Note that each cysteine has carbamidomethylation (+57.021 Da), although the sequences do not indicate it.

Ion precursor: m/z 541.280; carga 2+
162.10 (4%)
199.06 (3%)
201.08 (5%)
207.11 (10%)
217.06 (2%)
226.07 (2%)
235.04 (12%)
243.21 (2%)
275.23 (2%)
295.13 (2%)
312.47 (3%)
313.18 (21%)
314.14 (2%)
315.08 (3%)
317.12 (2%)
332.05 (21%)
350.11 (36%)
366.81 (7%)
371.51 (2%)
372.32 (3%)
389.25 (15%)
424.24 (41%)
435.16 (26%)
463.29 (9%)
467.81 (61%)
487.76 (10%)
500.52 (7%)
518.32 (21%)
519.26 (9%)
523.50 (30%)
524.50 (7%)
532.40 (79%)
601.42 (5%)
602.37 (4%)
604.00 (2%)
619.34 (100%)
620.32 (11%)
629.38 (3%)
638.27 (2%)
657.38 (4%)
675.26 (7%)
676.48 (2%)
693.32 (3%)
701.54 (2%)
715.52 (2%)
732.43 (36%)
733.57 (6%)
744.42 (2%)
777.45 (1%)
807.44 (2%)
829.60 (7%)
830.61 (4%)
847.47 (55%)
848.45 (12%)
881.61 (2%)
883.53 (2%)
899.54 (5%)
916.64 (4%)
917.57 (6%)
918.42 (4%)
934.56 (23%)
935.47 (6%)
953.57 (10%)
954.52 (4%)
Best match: FSDITENKK (prob. 99%)
Chemical formula: C47H76N12O17 | Backbone bonds with an ion: 8 of 8
Interpreted peaks:
619.34 → y5
532.40 → p-H2O^2
467.81 → y8^2
847.47 → y7
424.24 → y7^2
350.11 → b3
732.43 → y6
934.56 → y8
332.05 → b3-H2O
518.32 → y4
389.25 → y3
848.45 → y7 isotope
235.04 → b2
620.32 → y5 isotope
207.11 → a2
463.29 → b4
519.26 → y4 isotope
675.26 → b6-H2O
366.81 → y6^2
733.57 → y6 isotope
935.47 → b8
601.42 → y5-H2O
372.32 → y3-NH3
693.32 → b6
807.44 → b7
217.06 → b2-H2O
275.23 → y2

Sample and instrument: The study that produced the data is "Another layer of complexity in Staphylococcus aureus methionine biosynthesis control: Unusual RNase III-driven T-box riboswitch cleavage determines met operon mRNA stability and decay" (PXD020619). This one is from Staphylococcus aureus subsp. aureus str. Newman. Recorded for this sample: strain: Newman; material: cells; medium: chemically defined medium without methionine; treatment: methionine addition after methionine deprivation; dose: 10 mM methionine. Peptides were produced with trypsin as the protease. Fragment tolerance: 0.5 m/z.